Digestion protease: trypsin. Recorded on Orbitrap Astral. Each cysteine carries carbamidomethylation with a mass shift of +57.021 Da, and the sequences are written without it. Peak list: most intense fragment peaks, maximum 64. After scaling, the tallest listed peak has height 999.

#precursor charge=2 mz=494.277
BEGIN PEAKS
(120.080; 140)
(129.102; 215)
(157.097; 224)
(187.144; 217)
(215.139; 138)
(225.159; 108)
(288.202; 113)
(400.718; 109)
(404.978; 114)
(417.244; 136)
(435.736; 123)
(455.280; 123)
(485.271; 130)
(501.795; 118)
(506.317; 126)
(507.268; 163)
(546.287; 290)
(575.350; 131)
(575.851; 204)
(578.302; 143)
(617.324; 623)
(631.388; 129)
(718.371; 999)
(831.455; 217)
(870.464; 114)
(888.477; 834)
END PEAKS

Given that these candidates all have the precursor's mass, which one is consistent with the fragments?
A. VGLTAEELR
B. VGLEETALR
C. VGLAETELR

A, sequence VGLTAEELR.

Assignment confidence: confident, 99%
Fragment matches: a2 at 129.102, b2 at 157.097, int LT-CO at 187.144, int LT at 215.139, y2 at 288.202, y3 at 417.244, y8-H2O²⁺ at 435.736, precursor-H2O²⁺ at 485.271, y4 at 546.287, y5 at 617.324, y6 at 718.371, y7 at 831.455, y8-H2O at 870.464, y8 at 888.477